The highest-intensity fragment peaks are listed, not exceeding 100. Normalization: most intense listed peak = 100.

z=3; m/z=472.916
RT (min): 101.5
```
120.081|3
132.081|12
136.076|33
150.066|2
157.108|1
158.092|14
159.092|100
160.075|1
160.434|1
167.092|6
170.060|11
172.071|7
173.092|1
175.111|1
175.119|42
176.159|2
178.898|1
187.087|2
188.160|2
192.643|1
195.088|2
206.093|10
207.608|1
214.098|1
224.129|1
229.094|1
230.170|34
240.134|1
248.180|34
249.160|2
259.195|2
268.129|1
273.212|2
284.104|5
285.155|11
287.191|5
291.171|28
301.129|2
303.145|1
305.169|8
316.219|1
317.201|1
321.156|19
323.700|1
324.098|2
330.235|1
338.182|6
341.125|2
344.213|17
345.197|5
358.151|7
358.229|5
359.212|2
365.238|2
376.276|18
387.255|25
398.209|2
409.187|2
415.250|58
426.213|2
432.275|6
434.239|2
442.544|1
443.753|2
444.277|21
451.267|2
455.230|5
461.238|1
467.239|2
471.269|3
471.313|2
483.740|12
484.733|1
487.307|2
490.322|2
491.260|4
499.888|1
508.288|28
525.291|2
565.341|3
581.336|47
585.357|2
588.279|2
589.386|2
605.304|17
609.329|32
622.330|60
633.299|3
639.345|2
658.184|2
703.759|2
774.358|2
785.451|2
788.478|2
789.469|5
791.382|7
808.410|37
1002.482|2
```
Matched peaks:
mz,ion
175.119,y1 +R
338.182,y2 +Y
451.267,y3 +L
508.288,y4 +G
622.330,y5 +N
808.410,y6 +W
1002.482,y8 +GH
287.191,b1 +(+229.16)-G
344.213,b2 +G
415.250,b3 +A
609.329,b5 +GH
305.169,b5++
398.209,b6++ +W
455.230,b7++ +N
483.740,b8++ +G
157.108,y1-H2O
158.092,y1-NH3
321.156,y2-NH3
434.239,y3-NH3
491.260,y4-NH3
605.304,y5-NH3
791.382,y6-NH3
259.195,a1
316.219,a2
387.255,a3
581.336,a5
467.239,precursor-NH3+++
167.092,GH-CO internal
172.071,NG internal
195.088,GH internal
285.155,NGL internal
301.129,WN internal
358.151,WNG internal
136.076,immonium Y
159.092,immonium W
230.170,cleaved tag
Possible peptides:
1) (+229.16)-GGAGHWNGLYR	near certain, 99%
Calculated monoisotopic mass: 1415.7261 Da | Matched intensity: 73% | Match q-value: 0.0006

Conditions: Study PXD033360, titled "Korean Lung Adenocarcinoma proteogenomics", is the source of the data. Species: Homo sapiens. Experimental condition: material: lung tissue; clinical group: never-smoker lung adenocarcinoma without EGFR or ALK alteration; extract: tryptic peptides, high-pH reversed-phase fraction, global proteome; fraction: 23. The digest was prepared with trypsin. The peptide ions were fragmented by HCD; the mass spectrometer was Q Exactive.